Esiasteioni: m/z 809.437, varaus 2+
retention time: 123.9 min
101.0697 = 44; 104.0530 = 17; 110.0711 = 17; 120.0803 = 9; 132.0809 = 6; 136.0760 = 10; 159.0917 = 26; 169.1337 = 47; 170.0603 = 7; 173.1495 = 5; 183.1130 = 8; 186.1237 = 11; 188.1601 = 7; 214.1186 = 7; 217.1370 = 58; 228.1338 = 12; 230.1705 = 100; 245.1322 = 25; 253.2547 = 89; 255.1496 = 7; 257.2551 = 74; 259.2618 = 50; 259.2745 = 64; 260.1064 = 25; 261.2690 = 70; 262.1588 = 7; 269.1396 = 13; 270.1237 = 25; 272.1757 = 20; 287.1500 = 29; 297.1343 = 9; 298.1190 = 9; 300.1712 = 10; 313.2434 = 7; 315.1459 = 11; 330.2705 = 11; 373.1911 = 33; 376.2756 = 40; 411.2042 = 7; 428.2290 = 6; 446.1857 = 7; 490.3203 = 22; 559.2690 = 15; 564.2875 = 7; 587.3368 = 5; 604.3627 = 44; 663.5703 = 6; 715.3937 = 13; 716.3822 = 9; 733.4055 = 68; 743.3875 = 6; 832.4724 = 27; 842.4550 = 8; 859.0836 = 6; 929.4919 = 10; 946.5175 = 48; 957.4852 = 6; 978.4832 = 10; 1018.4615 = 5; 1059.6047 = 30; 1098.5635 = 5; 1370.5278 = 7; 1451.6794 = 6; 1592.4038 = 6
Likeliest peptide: LMQWLNVENNK[+229.1629] 0.99
PTMs: a TMT 6/10/11-plex tag on K11 | Calculated monoisotopic mass: 1616.8548 Da | Intensity explained: 46% | Cleavages seen: 9 of 10 | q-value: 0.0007 | Protein match: Uncharacterized protein (MGAL_10B067178, A0A8B6BNE8) | Residues: 178-188 | Protein's organism: Mytilus galloprovincialis | Order taken from the database: L1-M2
Interpreted peaks:
- 101.07: immonium Q
- 104.05: immonium M
- 159.09: immonium W
- 217.14: a(2)
- 230.17: whole tag
- 245.13: b(2)
- 373.19: b(3)
- 376.28: y(1)
- 428.23: int(QWL)
- 446.19: int(MQW)
- 490.32: y(2)
- 559.27: b(4)
- 587.34: y(3)-NH3
- 604.36: y(3)
- 715.39: y(4)-H2O
- 716.38: y(4)-NH3
- 733.41: y(4)
- 832.47: y(5)
- 929.49: y(6)-NH3
- 946.52: y(6)
- 1059.60: y(7)

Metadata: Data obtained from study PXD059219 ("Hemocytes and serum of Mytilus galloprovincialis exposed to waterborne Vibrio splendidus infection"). This sample is of Mytilus galloprovincialis origin. Sample conditions: run type: fraction series; material: hemocytes; tmt mix: 5 control and 5 Vibrio splendidus infected pools; fraction: high pH fraction 6. The sample was digested using trypsin. The instrument used was LTQ Orbitrap Elite.